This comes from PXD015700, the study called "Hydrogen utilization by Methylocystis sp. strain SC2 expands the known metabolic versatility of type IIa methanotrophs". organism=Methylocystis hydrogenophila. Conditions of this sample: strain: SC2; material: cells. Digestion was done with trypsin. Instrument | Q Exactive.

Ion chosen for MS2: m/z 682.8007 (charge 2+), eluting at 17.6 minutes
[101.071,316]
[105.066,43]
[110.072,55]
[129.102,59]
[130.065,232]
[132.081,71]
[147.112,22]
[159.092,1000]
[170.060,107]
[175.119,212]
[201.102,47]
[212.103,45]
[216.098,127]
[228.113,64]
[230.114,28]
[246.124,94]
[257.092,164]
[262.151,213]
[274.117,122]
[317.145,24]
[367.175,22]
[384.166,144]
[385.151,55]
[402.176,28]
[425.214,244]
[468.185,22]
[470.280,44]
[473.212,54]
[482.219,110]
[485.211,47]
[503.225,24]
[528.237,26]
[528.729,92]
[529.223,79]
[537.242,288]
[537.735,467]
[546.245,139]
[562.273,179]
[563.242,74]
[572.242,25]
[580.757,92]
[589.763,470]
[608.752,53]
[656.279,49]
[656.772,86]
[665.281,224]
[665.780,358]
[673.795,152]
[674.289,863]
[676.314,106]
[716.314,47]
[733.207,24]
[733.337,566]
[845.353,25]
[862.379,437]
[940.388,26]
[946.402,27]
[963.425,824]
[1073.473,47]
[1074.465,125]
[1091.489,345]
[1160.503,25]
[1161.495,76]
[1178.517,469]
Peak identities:
* 101.071 = imm(Q)
* 110.072 = imm(H)
* 159.092 = imm(W)
* 175.119 = y1
* 212.103 = internal-QT-18
* 216.098 = internal-SQ
* 230.114 = internal-QT
* 246.124 = a2
* 262.151 = y2
* 274.117 = b2
* 317.145 = internal-SQT
* 367.175 = y6^2+
* 384.166 = b3-18
* 385.151 = b3-17
* 402.176 = b3
* 425.214 = y3
* 473.212 = y8-18^2+
* 482.219 = y8^2+
* 485.211 = b4-18
* 503.225 = b4
* 537.242 = y9-18^2+
* 537.735 = y9-17^2+
* 546.245 = y9^2+
* 562.273 = y4
* 580.757 = y10-18^2+
* 589.763 = y10^2+
* 673.795 = p-18^2+
* 674.289 = p-17^2+
* 676.314 = y5
* 716.314 = y6-17
* 733.337 = y6
* 845.353 = y7-17
* 862.379 = y7
* 940.388 = b8
* 946.402 = y8-17
* 963.425 = y8
* 1073.473 = y9-18
* 1074.465 = y9-17
* 1091.489 = y9
* 1160.503 = y10-18
* 1161.495 = y10-17
* 1178.517 = y10
ID: WSQTEGNHYSR
Probability correct: 0.99
PTMs: none | Calculated monoisotopic mass: 1363.5905 Da | Precursor error: -2.7 ppm | Share of listed intensity explained: 82% | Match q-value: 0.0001 | Stretches of unproven order: none